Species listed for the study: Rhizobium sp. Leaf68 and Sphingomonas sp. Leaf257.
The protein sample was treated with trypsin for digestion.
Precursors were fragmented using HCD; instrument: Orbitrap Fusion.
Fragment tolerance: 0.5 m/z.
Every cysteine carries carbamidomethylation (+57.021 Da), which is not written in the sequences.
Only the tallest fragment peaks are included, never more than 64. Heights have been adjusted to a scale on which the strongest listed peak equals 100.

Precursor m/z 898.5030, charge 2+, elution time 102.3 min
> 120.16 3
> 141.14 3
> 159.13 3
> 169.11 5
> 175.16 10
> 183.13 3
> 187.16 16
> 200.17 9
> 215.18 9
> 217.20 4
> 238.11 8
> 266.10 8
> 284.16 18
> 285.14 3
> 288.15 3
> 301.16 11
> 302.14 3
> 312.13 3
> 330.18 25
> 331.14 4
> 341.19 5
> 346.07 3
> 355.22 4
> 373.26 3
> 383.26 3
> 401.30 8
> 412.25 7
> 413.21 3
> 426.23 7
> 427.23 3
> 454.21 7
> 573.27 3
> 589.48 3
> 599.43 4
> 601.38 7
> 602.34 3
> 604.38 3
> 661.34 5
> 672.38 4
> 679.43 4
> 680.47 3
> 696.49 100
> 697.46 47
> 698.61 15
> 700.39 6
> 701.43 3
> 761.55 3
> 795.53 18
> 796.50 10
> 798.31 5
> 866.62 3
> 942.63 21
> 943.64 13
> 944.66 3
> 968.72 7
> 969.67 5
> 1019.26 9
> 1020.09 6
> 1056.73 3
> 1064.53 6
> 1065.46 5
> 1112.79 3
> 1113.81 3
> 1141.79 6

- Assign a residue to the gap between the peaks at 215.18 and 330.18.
  Gap: 115.00 | Match: aspartate (D) | Residue mass: 115.03

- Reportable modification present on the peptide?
  No.

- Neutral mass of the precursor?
  It comes to 1794.991 Da, via (m/z − 1.00728) × 2.

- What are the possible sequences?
  TLDAPADGLFVPPTLIR (secure)

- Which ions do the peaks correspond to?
  - y1, 175.16
- y2, 288.15
- y5, 599.43
- y6, 696.49
- y7, 795.53
- y8, 942.63
- y10, 1112.79
- b2, 215.18
- b3, 330.18
- y6-NH3, 679.43
- b3-H2O, 312.13
- b4-H2O, 383.26
- a2, 187.16
- a4, 373.26
- immonium F, 120.16
- y6 isotope, 697.46
- y7 isotope, 796.50
- y8 isotope, 943.64
- y10 isotope, 1113.81

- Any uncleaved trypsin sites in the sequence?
  None present.